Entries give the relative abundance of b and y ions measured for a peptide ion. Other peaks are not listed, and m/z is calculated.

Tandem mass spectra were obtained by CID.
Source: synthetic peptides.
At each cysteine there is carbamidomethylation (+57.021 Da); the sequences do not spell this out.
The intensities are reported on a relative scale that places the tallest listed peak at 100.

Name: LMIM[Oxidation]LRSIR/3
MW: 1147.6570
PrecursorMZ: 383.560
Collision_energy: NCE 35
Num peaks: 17
175.119 1 y1
245.132 7 b2
266.172 1 y4++
288.203 1 y2
322.714 1 y5++
358.216 1 b3
375.235 1 y3
387.722 1 b6++
396.231 3 y6++
431.238 1 b7++
452.773 100 y7++
505.251 1 b4
518.294 18 y8++
531.336 1 y4
618.335 1 b5
774.436 1 b6
861.469 1 b7

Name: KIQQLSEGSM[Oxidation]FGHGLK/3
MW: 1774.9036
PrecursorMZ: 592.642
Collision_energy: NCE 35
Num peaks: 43
242.186 5 b2
256.153 3 y5++
260.197 3 y2
306.197 1 b5++
317.218 14 y3
329.687 6 y6++
370.245 8 b3
403.205 12 y7++
414.235 3 b7++
442.745 2 b8++
446.721 17 y8++
454.277 12 y4
475.232 21 y9++
486.261 6 b9++
498.303 11 b4
511.299 28 y5
539.753 6 y10++
559.779 12 b10++
583.269 62 y11++
611.388 18 b5
633.313 3 b11++
639.811 19 y12++
658.367 43 y6
698.420 11 b6
703.840 7 y13++
730.354 26 b13++
758.864 52 b14++
767.870 27 y14++
805.403 18 y7
815.406 69 b15++
824.412 100 y15++
827.462 20 b7
884.484 12 b8
892.435 10 y8
949.456 15 y9
971.516 5 b9
1078.499 4 y10
1118.551 3 b10
1165.531 5 y11
1265.620 1 b11
1278.615 2 y12
1322.641 1 b12
1406.673 1 y13

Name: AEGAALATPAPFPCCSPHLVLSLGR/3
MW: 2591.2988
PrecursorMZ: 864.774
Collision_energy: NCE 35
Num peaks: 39
258.108 2 b3
273.174 1 y5++
329.146 5 b4
345.224 1 y3
379.250 2 y7++
400.183 12 b5
432.257 6 y4
447.780 2 y8++
496.306 7 y9++
513.267 46 b6
545.341 9 y5
584.304 37 b7
619.837 2 y11++
644.409 5 y6
685.352 94 b8
699.853 2 y12++
757.493 3 y7
782.404 6 b9
821.913 6 y14++
853.441 25 b10
894.552 4 y8
918.414 1 b18++
950.494 3 b11
974.956 3 b19++
991.605 5 y9
1024.490 1 b20++
1078.637 3 y10
1081.032 5 b21++
1097.563 100 b12
1168.106 1 y22++
1194.615 1 b13
1238.667 3 y11
1354.646 1 b14
1398.698 2 y12
1495.751 9 y13
1601.709 1 b16
1642.819 1 y14
1739.872 1 y15
1810.909 1 y16

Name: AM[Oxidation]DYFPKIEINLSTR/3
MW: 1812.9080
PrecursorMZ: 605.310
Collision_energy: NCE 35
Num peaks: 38
175.119 1 y1
182.103 1 y3++
219.080 4 b2
276.167 1 y2
295.666 1 y5++
334.107 5 b3
352.208 1 y6++
363.199 8 y3
435.197 1 b7++
473.272 2 y8++
476.283 7 y4
497.170 5 b4
537.319 3 y9++
556.260 7 b9++
585.846 15 y10++
590.326 14 y5
612.802 1 b10++
644.238 9 b5
659.380 25 y11++
669.824 4 b11++
703.410 10 y6
726.366 4 b12++
740.912 12 y12++
741.291 17 b6
769.882 2 b13++
798.425 100 y13++
820.405 1 b14++
832.452 3 y7
869.386 2 b7
871.943 1 y14++
945.536 2 y8
982.470 1 b8
1073.631 1 y9
1111.513 2 b9
1224.597 1 b10
1317.753 1 y11
1338.640 1 b11
1451.724 1 b12

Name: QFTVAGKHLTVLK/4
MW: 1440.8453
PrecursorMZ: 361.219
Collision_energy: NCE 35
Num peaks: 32
147.113 13 y1
180.136 44 y3++
237.490 1 y6+++
260.197 21 y2
276.134 6 b2
280.188 2 y7+++
287.202 22 y5++
290.492 5 b8+++
299.196 9 y8+++
322.875 100 y9+++
355.732 15 y6++
359.265 1 y3
366.706 1 b7++
377.182 3 b3
389.580 90 y11+++
394.893 2 b11+++
419.779 6 y7++
432.587 25 b12+++
435.235 20 b8++
438.603 11 y12+++
448.290 56 y8++
460.313 82 y4
483.808 82 y9++
533.343 13 y10++
547.287 3 b5
573.397 6 y5
583.866 2 y11++
604.309 1 b6
657.401 1 y12++
710.456 5 y6
732.404 1 b7
838.551 1 y7

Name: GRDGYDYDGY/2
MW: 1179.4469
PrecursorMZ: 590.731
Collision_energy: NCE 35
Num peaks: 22
182.081 25 y1
214.130 3 b2
239.103 47 y2
275.124 1 b5++
329.157 2 b3
332.638 1 b6++
354.130 25 y3
386.178 4 b4
414.170 5 b7++
471.683 7 b8++
500.194 40 b9++
517.193 23 y4
549.242 39 b5
562.220 1 y9++
632.220 13 y5
664.269 70 b6
795.283 2 y6
827.332 84 b7
852.305 4 y7
942.359 100 b8
967.332 6 y8
999.380 82 b9

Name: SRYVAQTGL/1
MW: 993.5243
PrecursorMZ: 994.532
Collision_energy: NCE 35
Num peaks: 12
290.171 6 y3
407.204 15 b3
418.230 16 y4
489.267 50 y5
506.272 30 b4
577.309 45 b5
588.335 11 y6
705.368 52 b6
751.398 15 y7
806.416 41 b7
863.437 100 b8
907.500 17 y8

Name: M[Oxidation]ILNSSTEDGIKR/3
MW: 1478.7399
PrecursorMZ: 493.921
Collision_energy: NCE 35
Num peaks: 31
152.111 1 y2++
175.119 1 y1
208.653 1 y3++
237.163 3 y4++
261.127 8 b2
294.677 2 y5++
303.214 1 y2
359.198 1 y6++
374.211 10 b3
409.722 3 y7++
416.298 1 y3
453.238 5 y8++
473.319 17 y4
488.254 25 b4
496.754 1 y9++
553.775 22 y10++
575.286 1 b5
588.346 2 y5
610.318 100 y11++
653.321 1 b12++
662.318 1 b6
666.859 8 y12++
717.389 1 y6
763.365 1 b7
818.437 1 y7
892.408 1 b8
905.469 1 y8
992.501 1 y9
1007.435 1 b9
1106.544 1 y10
1177.541 1 b11